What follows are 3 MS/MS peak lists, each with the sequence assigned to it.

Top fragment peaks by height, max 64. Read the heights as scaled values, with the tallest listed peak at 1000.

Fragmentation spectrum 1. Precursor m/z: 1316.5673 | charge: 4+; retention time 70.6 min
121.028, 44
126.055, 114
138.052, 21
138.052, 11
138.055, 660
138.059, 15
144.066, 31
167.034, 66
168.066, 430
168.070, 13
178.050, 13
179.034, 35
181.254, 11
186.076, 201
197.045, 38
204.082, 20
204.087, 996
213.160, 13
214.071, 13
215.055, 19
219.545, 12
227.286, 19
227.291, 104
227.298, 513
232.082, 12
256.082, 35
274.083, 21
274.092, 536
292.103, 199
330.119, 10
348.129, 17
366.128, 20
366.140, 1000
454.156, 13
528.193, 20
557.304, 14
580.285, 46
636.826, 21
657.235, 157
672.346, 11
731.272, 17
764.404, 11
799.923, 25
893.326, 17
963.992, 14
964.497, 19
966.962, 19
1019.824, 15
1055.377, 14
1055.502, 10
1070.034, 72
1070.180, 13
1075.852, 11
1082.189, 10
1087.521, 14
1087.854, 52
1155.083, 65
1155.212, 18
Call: N[+2204.7724]ISDGFDGIPDNVDAALALPAHSYSGRER as its M+1 isotope
Assignment confidence: 90%
Matched intensity: 77%
Backbone bonds with an ion: 8 of 28
Taxon: Homo sapiens
Explained peaks:
580.285 → y10^2
636.826 → y11^2
672.346 → y12^2
764.404 → y14^2
799.923 → y15^2
963.992 → y18^2
1070.034 → y20^2
1155.083 → y22^2
138.055 → HexNAc fragment
144.066 → HexNAc fragment
168.066 → HexNAc-2H2O
186.076 → HexNAc-H2O
204.087 → HexNAc
274.092 → NeuAc-H2O
292.103 → NeuAc
366.140 → HexHexNAc
528.193 → Hex2HexNAc
657.235 → HexHexNAcNeuAc
1019.824 → Y0^3
1087.521 → Y1^3
1155.212 → Y2^3
964.497 → y18^2 iso1
1087.854 → Y1^3 iso1

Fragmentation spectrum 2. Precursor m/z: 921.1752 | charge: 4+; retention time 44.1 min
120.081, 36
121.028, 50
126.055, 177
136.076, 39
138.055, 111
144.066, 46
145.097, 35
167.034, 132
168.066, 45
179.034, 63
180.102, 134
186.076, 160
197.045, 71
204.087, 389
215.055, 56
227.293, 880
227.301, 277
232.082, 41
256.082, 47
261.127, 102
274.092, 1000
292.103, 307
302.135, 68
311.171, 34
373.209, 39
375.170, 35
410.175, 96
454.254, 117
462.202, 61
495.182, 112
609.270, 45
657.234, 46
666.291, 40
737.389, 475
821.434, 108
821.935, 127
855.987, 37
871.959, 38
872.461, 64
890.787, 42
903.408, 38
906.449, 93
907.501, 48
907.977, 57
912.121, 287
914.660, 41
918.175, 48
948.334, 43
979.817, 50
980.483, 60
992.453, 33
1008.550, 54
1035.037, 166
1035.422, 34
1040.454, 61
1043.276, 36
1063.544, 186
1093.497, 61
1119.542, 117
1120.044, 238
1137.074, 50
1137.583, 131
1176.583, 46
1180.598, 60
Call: IM[+15.9949]NSFGPSAATPAPPGVDTPPPSRPEK, carrying O-linked sugar of composition HexNAc1Hex1NeuAc2 (+947.323 Da) at an undetermined site
Assignment confidence: 90%
Explained peaks:
373.209 → y3
907.501 → y8
454.254 → y8^2
1008.550 → y9
737.389 → y14^2
821.434 → y16^2
871.959 → y17^2
1035.037 → y21^2
1063.544 → y22^2
1137.074 → y23^2
1180.598 → y24^2
261.127 → b2
375.170 → b3
462.202 → b4
609.270 → b5
666.291 → b6
992.453 → b10
1093.497 → b11
311.171 → b3-64
903.408 → b9-18
138.055 → HexNAc fragment
144.066 → HexNAc fragment
168.066 → HexNAc-2H2O
186.076 → HexNAc-H2O
204.087 → HexNAc
274.092 → NeuAc-H2O
292.103 → NeuAc
657.234 → HexHexNAcNeuAc
912.121 → Y0^3
979.817 → Y1^3
120.081 → imm. F
821.935 → y16^2 iso1
872.461 → y17^2 iso1
1137.583 → y23^2 iso1

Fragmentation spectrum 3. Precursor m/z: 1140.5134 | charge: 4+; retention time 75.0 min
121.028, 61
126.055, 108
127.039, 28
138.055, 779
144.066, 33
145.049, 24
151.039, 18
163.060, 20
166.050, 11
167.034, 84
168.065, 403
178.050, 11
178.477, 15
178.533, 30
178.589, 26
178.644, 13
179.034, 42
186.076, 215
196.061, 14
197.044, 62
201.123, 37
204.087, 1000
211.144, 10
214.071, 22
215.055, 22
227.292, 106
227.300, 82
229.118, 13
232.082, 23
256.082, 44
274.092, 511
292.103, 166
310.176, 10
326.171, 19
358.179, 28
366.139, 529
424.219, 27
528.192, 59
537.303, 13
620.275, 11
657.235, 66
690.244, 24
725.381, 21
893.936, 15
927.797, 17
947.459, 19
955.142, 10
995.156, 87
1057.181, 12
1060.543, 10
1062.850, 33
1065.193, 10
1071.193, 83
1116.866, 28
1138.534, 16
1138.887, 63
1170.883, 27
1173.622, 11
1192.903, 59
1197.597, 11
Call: DLPIM[+15.9949]FDVLIHDPSHFLN[+1548.5448]YSTINYK as its M+2 isotope
Assignment confidence: 90%
Matched intensity: 78%
Backbone bonds with an ion: 9 of 24
Taxon: Homo sapiens
Explained peaks:
310.176 → y2
424.219 → y3
537.303 → y4
725.381 → y6
229.118 → b2
326.171 → b3
947.459 → b8
1060.543 → b9
1173.622 → b10
201.123 → a2
138.055 → HexNAc fragment
144.066 → HexNAc fragment
168.065 → HexNAc-2H2O
186.076 → HexNAc-H2O
204.087 → HexNAc
274.092 → NeuAc-H2O
292.103 → NeuAc
366.139 → HexHexNAc
528.192 → Hex2HexNAc
657.235 → HexHexNAcNeuAc
1071.193 → Y1^3
1138.887 → Y2^3
1192.903 → Y3^3
211.144 → int(LP)
358.179 → int(PIM[+15.9949])
620.275 → int(PIM[+15.9949]FD)

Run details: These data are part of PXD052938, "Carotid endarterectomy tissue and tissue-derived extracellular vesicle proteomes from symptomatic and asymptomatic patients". Organism: Homo sapiens. Tissue was pulverised and extracted in RIPA buffer. EVs were isolated by collagenase digestion, size exclusion chromatography and density gradient ultracentrifugation. Digestion used the PreOmics iST kit (Lys-C/trypsin). Label-free LC-MS/MS was run on an Orbitrap Exploris 480. Proteins were cut into peptides with trypsin. Data were collected with HCD fragmentation on Orbitrap Exploris 480.